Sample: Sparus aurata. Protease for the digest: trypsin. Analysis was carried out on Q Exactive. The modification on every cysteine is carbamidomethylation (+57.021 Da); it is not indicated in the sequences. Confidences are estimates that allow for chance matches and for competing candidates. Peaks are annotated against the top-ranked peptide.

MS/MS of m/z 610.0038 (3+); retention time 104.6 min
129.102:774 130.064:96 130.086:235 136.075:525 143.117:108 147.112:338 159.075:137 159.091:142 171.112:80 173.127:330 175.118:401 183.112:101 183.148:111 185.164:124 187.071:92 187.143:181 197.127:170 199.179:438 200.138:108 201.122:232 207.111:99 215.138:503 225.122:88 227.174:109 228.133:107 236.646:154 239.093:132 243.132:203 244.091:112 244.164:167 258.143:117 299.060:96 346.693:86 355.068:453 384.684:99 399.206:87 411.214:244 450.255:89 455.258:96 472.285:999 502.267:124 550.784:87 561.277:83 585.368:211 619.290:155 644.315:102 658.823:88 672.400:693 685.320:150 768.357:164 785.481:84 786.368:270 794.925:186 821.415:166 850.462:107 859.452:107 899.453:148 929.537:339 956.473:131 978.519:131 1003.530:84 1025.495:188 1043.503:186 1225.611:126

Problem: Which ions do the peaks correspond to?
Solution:
- 175.118: y1 +R
- 472.285: y4 +PLS
- 236.646: y4^2
- 585.368: y5 +I
- 672.400: y6 +S
- 785.481: y7 +L
- 929.537: y9 +GS
- 187.071: b2 +DA
- 685.320: b6
- 786.368: b7 +T
- 899.453: b8 +L
- 956.473: b9 +G
- 1043.503: b10 +S
- 455.258: y4-NH3
- 228.133: y4-NH3^2
- 768.357: b7-H2O
- 384.684: b7-H2O^2
- 1025.495: b10-H2O
- 1225.611: b12-H2O
- 159.075: a2
- 258.143: internal-LGS

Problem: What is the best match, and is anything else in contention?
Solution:
- DADRVQTLGSLSIPLSR - 99%

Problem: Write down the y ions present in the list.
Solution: y1, y4, y5, y6, y7 and y9.